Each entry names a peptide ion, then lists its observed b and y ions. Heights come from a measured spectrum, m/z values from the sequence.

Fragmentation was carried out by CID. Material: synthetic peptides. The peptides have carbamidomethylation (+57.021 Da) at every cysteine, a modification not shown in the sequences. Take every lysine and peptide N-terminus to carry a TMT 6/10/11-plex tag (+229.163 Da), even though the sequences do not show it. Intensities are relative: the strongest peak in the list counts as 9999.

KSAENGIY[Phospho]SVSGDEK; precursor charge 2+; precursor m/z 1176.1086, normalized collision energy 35
#1 Mz=376.276 | intensity=1200 | label=y1
#2 Mz=505.318 | intensity=5097 | label=y2
#3 Mz=587.428 | intensity=1800 | label=b1
#4 Mz=620.345 | intensity=200 | label=y3
#5 Mz=674.460 | intensity=600 | label=b2
#6 Mz=677.367 | intensity=1000 | label=y4
#7 Mz=701.363 | intensity=300 | label=b8 2+
#8 Mz=744.879 | intensity=200 | label=b9 2+
#9 Mz=745.497 | intensity=1200 | label=b3
#10 Mz=764.399 | intensity=2199 | label=y5
#11 Mz=803.864 | intensity=200 | label=y12 2+
#12 Mz=837.929 | intensity=100 | label=b11 2+
#13 Mz=863.467 | intensity=600 | label=y6
#14 Mz=866.440 | intensity=100 | label=b12 2+
#15 Mz=874.540 | intensity=3200 | label=b4
#16 Mz=882.898 | intensity=200 | label=y14 2+
#17 Mz=923.953 | intensity=300 | label=b13 2+
#18 Mz=950.499 | intensity=900 | label=y7
#19 Mz=988.583 | intensity=2300 | label=b5
#20 Mz=1045.604 | intensity=700 | label=b6
#21 Mz=1158.688 | intensity=9999 | label=b7
#22 Mz=1193.529 | intensity=600 | label=y8
#23 Mz=1306.613 | intensity=200 | label=y9
#24 Mz=1363.634 | intensity=3000 | label=y10
#25 Mz=1401.718 | intensity=700 | label=b8
#26 Mz=1477.677 | intensity=1600 | label=y11
#27 Mz=1488.750 | intensity=200 | label=b9
#28 Mz=1587.818 | intensity=900 | label=b10
#29 Mz=1606.720 | intensity=200 | label=y12
#30 Mz=1674.850 | intensity=100 | label=b11
#31 Mz=1677.757 | intensity=400 | label=y13
#32 Mz=1731.872 | intensity=300 | label=b12
#33 Mz=1764.789 | intensity=800 | label=y14
#34 Mz=1846.899 | intensity=3601 | label=b13
#35 Mz=1975.941 | intensity=500 | label=b14

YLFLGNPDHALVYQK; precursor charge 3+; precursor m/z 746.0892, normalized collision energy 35
#1 Mz=376.276 | intensity=1100 | label=y1
#2 Mz=393.234 | intensity=200 | label=b1
#3 Mz=504.334 | intensity=1700 | label=y2
#4 Mz=506.318 | intensity=400 | label=b2
#5 Mz=544.327 | intensity=1200 | label=y7 2+
#6 Mz=643.840 | intensity=3899 | label=b9 2+
#7 Mz=650.367 | intensity=900 | label=y9 2+
#8 Mz=653.386 | intensity=600 | label=b3
#9 Mz=667.398 | intensity=6899 | label=y3
#10 Mz=679.359 | intensity=9999 | label=b10 2+
#11 Mz=707.388 | intensity=100 | label=y10 2+
#12 Mz=735.901 | intensity=3100 | label=y11 2+
#13 Mz=766.470 | intensity=4599 | label=b4
#14 Mz=785.435 | intensity=6801 | label=b12 2+
#15 Mz=792.441 | intensity=100 | label=y12 2+
#16 Mz=823.492 | intensity=400 | label=b5
#17 Mz=865.975 | intensity=200 | label=y13 2+
#18 Mz=866.967 | intensity=1500 | label=b13 2+
#19 Mz=879.550 | intensity=3899 | label=y5
#20 Mz=922.517 | intensity=400 | label=y14 2+
#21 Mz=930.996 | intensity=1100 | label=b14 2+
#22 Mz=937.534 | intensity=2300 | label=b6
#23 Mz=950.587 | intensity=2099 | label=y6
#24 Mz=1087.646 | intensity=300 | label=y7
#25 Mz=1149.614 | intensity=2099 | label=b8

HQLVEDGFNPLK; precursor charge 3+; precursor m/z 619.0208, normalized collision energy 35
#1 Mz=248.147 | intensity=100 | label=b2 2+
#2 Mz=293.710 | intensity=2800 | label=y3 2+
#3 Mz=304.690 | intensity=300 | label=b3 2+
#4 Mz=350.731 | intensity=1300 | label=y4 2+
#5 Mz=354.224 | intensity=600 | label=b4 2+
#6 Mz=367.229 | intensity=200 | label=b1
#7 Mz=376.276 | intensity=2500 | label=y1
#8 Mz=418.745 | intensity=300 | label=b5 2+
#9 Mz=476.258 | intensity=1000 | label=b6 2+
#10 Mz=489.360 | intensity=1300 | label=y2
#11 Mz=495.288 | intensity=200 | label=b2
#12 Mz=504.769 | intensity=1899 | label=b7 2+
#13 Mz=510.290 | intensity=200 | label=y7 2+
#14 Mz=574.811 | intensity=100 | label=y8 2+
#15 Mz=578.303 | intensity=2600 | label=b8 2+
#16 Mz=586.413 | intensity=9999 | label=y3
#17 Mz=608.372 | intensity=500 | label=b3
#18 Mz=635.325 | intensity=8598 | label=b9 2+
#19 Mz=683.851 | intensity=800 | label=b10 2+
#20 Mz=700.456 | intensity=2099 | label=y4
#21 Mz=707.440 | intensity=1000 | label=b4
#22 Mz=740.393 | intensity=1300 | label=b11 2+
#23 Mz=836.483 | intensity=500 | label=b5
#24 Mz=847.524 | intensity=200 | label=y5
#25 Mz=904.545 | intensity=300 | label=y6
#26 Mz=951.510 | intensity=400 | label=b6
#27 Mz=1008.531 | intensity=300 | label=b7
#28 Mz=1155.600 | intensity=800 | label=b8
#29 Mz=1269.642 | intensity=600 | label=b9

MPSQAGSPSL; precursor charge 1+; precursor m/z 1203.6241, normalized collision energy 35
#1 Mz=361.211 | intensity=600 | label=b1
#2 Mz=531.277 | intensity=100 | label=y6
#3 Mz=545.295 | intensity=400 | label=b3
#4 Mz=659.336 | intensity=200 | label=y7
#5 Mz=673.354 | intensity=1999 | label=b4
#6 Mz=744.391 | intensity=2300 | label=b5
#7 Mz=801.413 | intensity=2099 | label=b6
#8 Mz=843.421 | intensity=4899 | label=y9
#9 Mz=888.445 | intensity=9999 | label=b7
#10 Mz=985.497 | intensity=200 | label=b8
#11 Mz=1072.529 | intensity=1899 | label=b9

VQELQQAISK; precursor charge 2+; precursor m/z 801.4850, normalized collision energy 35
#1 Mz=329.239 | intensity=2500 | label=b1
#2 Mz=376.276 | intensity=9999 | label=y1
#3 Mz=457.297 | intensity=2500 | label=b2
#4 Mz=463.308 | intensity=9999 | label=y2
#5 Mz=573.340 | intensity=7499 | label=y8 2+
#6 Mz=576.392 | intensity=5000 | label=y3
#7 Mz=586.340 | intensity=9999 | label=b3
#8 Mz=647.429 | intensity=7499 | label=y4
#9 Mz=699.424 | intensity=7499 | label=b4
#10 Mz=775.488 | intensity=7499 | label=y5
#11 Mz=827.482 | intensity=7499 | label=b5
#12 Mz=903.546 | intensity=5000 | label=y6
#13 Mz=955.541 | intensity=7499 | label=b6
#14 Mz=1016.630 | intensity=7499 | label=y7
#15 Mz=1026.578 | intensity=9999 | label=b7
#16 Mz=1139.662 | intensity=9999 | label=b8
#17 Mz=1145.673 | intensity=5000 | label=y8
#18 Mz=1226.694 | intensity=7499 | label=b9
#19 Mz=1273.731 | intensity=7499 | label=y9

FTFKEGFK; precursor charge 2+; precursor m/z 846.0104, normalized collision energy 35
#1 Mz=376.276 | intensity=9999 | label=y1
#2 Mz=377.239 | intensity=3200 | label=b1
#3 Mz=478.286 | intensity=1100 | label=b2
#4 Mz=491.810 | intensity=200 | label=b4 2+
#5 Mz=523.344 | intensity=1600 | label=y2
#6 Mz=533.837 | intensity=1999 | label=y5 2+
#7 Mz=556.331 | intensity=1500 | label=b5 2+
#8 Mz=580.366 | intensity=6899 | label=y3
#9 Mz=584.842 | intensity=1000 | label=b6 2+
#10 Mz=607.371 | intensity=1300 | label=y6 2+
#11 Mz=625.355 | intensity=800 | label=b3
#12 Mz=657.895 | intensity=3401 | label=y7 2+
#13 Mz=658.376 | intensity=6098 | label=b7 2+
#14 Mz=709.408 | intensity=3200 | label=y4
#15 Mz=982.613 | intensity=2400 | label=b4
#16 Mz=1066.666 | intensity=2199 | label=y5
#17 Mz=1111.655 | intensity=4699 | label=b5
#18 Mz=1168.677 | intensity=1300 | label=b6
#19 Mz=1213.734 | intensity=1300 | label=y6
#20 Mz=1314.782 | intensity=3798 | label=y7
#21 Mz=1315.745 | intensity=6699 | label=b7